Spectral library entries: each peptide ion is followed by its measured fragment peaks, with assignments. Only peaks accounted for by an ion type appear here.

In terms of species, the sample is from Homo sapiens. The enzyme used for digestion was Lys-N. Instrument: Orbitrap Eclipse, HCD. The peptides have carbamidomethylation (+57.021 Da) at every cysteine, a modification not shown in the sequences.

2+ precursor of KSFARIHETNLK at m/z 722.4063
129.102 71 y(1)-H2O+
147.113 22 y(1)+
260.197 14 y(2)+
374.236 18 y(3)+
475.289 38 y(4)+
535.785 23 b(9)++
583.807 24 b(10)-H2O++
584.303 34 b(10)-NH3++
592.808 100 b(10)++
604.325 22 y(5)+
640.349 18 b(11)-H2O++
640.839 17 b(11)-NH3++
649.355 70 b(11)++
658.355 23 y(11)++
713.402 61 precursor-H2O++
713.900 86 precursor-NH3++
840.484 35 b(7)+
969.529 38 b(8)+
1315.736 20 y(11)+
Posterior probability: 99%

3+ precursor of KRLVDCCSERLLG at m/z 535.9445
133.043 35 Imm-C(cam)
587.351 26 y(5)+
612.385 47 b(5)+
644.299 28 b(10)-NH3++
652.813 74 b(10)++
656.365 48 y(6)-H2O+
674.380 100 y(6)+
709.352 23 b(11)++
709.858 26 b(11)++ M+1
834.404 65 y(7)+
Posterior probability: 99%